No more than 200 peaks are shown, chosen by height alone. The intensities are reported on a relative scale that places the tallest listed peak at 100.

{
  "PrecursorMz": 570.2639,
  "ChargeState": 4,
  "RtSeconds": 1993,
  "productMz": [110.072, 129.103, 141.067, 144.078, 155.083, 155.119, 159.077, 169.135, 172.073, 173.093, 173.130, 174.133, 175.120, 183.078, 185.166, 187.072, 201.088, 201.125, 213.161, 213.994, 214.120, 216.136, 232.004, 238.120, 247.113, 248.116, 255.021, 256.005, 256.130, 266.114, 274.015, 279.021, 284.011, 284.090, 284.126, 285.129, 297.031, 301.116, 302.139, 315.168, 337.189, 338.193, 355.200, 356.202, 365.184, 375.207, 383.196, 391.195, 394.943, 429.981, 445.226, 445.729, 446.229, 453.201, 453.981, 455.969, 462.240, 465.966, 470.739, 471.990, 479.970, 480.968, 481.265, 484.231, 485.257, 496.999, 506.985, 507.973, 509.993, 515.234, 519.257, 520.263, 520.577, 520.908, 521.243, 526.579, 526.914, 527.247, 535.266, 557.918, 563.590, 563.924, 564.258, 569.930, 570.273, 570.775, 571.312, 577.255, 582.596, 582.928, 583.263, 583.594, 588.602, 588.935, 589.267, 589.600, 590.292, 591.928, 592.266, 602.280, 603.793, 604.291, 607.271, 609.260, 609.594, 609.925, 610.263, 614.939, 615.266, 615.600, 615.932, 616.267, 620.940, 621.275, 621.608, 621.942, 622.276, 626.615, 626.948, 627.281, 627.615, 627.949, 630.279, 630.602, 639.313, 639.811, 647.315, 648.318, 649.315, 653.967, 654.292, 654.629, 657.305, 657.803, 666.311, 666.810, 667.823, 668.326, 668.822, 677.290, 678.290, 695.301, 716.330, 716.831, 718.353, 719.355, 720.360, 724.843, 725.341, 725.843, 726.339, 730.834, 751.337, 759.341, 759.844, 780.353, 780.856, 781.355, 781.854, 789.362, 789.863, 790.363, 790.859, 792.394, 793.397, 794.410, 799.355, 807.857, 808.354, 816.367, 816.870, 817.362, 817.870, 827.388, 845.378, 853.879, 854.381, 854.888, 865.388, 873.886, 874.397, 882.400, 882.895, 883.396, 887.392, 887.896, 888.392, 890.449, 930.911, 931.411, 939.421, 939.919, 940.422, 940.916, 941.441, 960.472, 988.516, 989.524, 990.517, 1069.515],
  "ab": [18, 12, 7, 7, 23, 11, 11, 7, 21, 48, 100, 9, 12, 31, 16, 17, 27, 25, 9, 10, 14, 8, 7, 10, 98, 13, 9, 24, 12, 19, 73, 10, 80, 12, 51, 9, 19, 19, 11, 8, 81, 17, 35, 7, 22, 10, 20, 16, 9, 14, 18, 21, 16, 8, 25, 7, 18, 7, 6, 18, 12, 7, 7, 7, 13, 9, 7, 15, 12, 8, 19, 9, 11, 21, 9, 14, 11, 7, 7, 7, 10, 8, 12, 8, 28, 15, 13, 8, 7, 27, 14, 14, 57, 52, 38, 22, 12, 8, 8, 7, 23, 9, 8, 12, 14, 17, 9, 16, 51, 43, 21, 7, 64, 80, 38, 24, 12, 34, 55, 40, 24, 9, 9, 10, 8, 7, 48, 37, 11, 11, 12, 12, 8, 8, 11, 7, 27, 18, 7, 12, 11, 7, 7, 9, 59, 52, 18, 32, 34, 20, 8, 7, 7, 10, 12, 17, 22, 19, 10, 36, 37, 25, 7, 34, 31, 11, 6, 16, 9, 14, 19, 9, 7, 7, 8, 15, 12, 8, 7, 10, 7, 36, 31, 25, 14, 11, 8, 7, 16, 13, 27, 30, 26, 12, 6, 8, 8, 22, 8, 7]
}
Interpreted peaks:
- y2 +PM, 247.113
- y3 +K, 375.207
- y4 +S, 462.240
- y7 +NNH, 827.388
- y8 2+ +I, 470.739
- y9 +E, 1069.515
- y9 2+, 535.266
- y10 2+ +H, 603.793
- y11 2+ +A, 639.313
- y12 2+ +G, 667.823
- y13 2+ +N, 724.843
- y14 2+ +E, 789.362
- y14 3+, 526.579
- y15 2+ +E, 853.879
- y16 2+ +G, 882.400
- y16 3+, 588.602
- y17 2+ +N, 939.421
- y17 3+, 626.615
- b2 +EA, 201.088
- b3 +T, 302.139
- y13-NH3 2+, 716.330
- y14-H2O 2+, 780.353
- y14-NH3 2+, 780.856
- y15-NH3 2+, 845.378
- y16-NH3 2+, 873.886
- y17-NH3 2+, 930.911
- b2-H2O, 183.078
- b3-H2O, 284.126
- b4-H2O, 383.196
- a2, 173.093
- NGE internal, 301.116
- TVN internal, 315.168
- imm H, 110.072
- y2 13C, 248.116
- b3-H2O 13C, 285.129
- y14 3+ 13C, 526.914
- y14 3+ 13C2, 527.247
- y16 3+ 13C, 588.935
- y16 3+ 13C2, 589.267
- y16 3+ 13C3, 589.600
- y10 2+ 13C, 604.291
- y17 3+ 13C, 626.948
- y17 3+ 13C2, 627.281
- y17 3+ 13C3, 627.615
- y11 2+ 13C, 639.811
- y12 2+ 13C, 668.326
- y12 2+ 13C2, 668.822
- y13-NH3 2+ 13C, 716.831
- y13 2+ 13C, 725.341
- y13 2+ 13C2, 725.843
- y13 2+ 13C3, 726.339
- y14-NH3 2+ 13C, 781.355
- y14-NH3 2+ 13C2, 781.854
- y14 2+ 13C, 789.863
- y14 2+ 13C2, 790.363
- y14 2+ 13C3, 790.859
- y15 2+ 13C, 854.381
- y15 2+ 13C2, 854.888
- y16 2+ 13C, 882.895
- y16 2+ 13C2, 883.396
- y17-NH3 2+ 13C, 931.411
- y17 2+ 13C, 939.919
- y17 2+ 13C2, 940.422
- y17 2+ 13C3, 940.916
Proposed peptide: EATVNGEENGAHEINNHSKPM
Match confidence: 99%
Close rivals: n/a
Elemental formula: C92H144N30O36S
Explained intensity: 38%
Protein's organism: Homo sapiens
Neutral mass: 2277.026 Da
Order taken from the database: E1-A2, N15-H17, P20-M21

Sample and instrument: organism=Homo sapiens. Ions fragmented via HCD.